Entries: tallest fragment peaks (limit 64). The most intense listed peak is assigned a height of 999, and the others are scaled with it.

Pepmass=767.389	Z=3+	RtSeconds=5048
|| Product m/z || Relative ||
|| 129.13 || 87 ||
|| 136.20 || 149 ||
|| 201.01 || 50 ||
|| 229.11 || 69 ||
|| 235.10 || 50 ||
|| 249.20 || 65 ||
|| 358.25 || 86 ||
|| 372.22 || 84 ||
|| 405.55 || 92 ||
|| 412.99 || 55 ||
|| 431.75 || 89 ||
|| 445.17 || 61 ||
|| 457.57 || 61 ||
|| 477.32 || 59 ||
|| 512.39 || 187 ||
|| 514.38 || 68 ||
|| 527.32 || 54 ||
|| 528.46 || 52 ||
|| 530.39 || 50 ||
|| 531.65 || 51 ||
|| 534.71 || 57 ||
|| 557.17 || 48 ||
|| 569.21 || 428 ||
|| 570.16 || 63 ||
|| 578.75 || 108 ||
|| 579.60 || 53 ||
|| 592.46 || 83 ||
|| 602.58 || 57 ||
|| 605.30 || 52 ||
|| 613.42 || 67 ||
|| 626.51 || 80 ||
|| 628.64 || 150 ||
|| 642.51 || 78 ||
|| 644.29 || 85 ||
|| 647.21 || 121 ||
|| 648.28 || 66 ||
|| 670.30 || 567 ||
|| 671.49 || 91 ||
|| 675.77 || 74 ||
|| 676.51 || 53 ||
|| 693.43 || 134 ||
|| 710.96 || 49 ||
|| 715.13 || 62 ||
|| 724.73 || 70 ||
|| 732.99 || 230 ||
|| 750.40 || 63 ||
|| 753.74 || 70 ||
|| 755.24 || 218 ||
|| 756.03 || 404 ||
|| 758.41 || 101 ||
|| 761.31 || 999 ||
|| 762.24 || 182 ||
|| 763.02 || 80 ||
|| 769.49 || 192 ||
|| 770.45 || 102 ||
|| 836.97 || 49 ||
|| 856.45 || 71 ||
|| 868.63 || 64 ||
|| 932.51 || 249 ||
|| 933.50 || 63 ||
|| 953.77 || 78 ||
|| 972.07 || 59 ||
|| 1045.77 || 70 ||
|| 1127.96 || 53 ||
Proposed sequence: (carb)-GQESQALVKDGVLYVTGSYSR
Reliability: 85%
Monoisotopic mass: 2299.1444 Da; Bond coverage: 12 of 20; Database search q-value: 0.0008; Observed mass: 2299.145 Da; Order taken from the database: G1-Q2, Q5-A6, L7-V8, K9-G11, S18-R21
Annotated peaks: [(761.31, "precursor-H2O+++"), (670.30, "y6"), (569.21, "y5"), (932.51, "y8"), (769.49, "y7"), (512.39, "y4"), (628.64, "b12++"), (136.20, "imm. Y"), (578.75, "b11++"), (770.45, "y7 M+1"), (671.49, "y6 M+1"), (358.25, "b3"), (644.29, "b6"), (592.46, "y11-H2O++"), (856.45, "b8"), (1045.77, "y9"), (229.11, "b2"), (933.50, "y8 M+1"), (570.16, "y5 M+1"), (445.17, "b4"), (972.07, "y18++")]

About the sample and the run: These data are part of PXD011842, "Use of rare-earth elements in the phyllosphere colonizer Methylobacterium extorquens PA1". The analysed material came from Methylorubrum extorquens PA1. Experimental condition: strain: PA1; material: bacterial cells; setting: in planta (Arabidopsis thaliana phyllosphere). Protein digestion was performed with trypsin. The instrument was Orbitrap Fusion, and the fragmentation method was HCD. The fragment scans are low resolution (about ±0.5 m/z).